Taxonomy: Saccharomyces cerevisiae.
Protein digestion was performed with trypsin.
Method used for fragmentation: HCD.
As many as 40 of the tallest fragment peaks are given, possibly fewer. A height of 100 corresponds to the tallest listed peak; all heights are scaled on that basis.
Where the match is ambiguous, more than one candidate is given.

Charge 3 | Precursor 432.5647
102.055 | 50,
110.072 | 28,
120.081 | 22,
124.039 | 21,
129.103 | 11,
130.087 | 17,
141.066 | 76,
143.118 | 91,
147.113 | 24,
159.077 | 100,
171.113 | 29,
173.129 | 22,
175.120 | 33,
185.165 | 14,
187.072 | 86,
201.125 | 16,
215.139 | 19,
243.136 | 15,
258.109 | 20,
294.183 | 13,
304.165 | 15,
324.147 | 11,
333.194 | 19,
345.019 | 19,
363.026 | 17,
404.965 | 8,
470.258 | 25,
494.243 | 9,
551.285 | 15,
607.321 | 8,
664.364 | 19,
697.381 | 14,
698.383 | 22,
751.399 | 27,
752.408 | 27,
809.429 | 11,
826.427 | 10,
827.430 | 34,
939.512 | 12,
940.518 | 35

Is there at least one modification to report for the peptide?
No reportable modification.

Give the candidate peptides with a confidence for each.
GEAVLENLHWK (near certain, 99%)

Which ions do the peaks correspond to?
a2	159.077
b2	187.072
immonium E	102.055
immonium H	110.072
b5	470.258
y1	147.113
b3	258.109
y2	333.194
y1-NH3	130.087
y5	697.381
y7	939.512
y1-H2O	129.103
b8	826.427

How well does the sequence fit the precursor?
The deviation from the calculated m/z of 432.5629 is +4.1 ppm.

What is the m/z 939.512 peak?
The annotation at m/z 939.512 is y7, which stands for the last 7 residues (LENLHWK), charge 1+.

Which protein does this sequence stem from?
Uncharacterized ABC transporter ATP-binding protein YDR061W (YDR061W, Q12298), residues 318 to 328.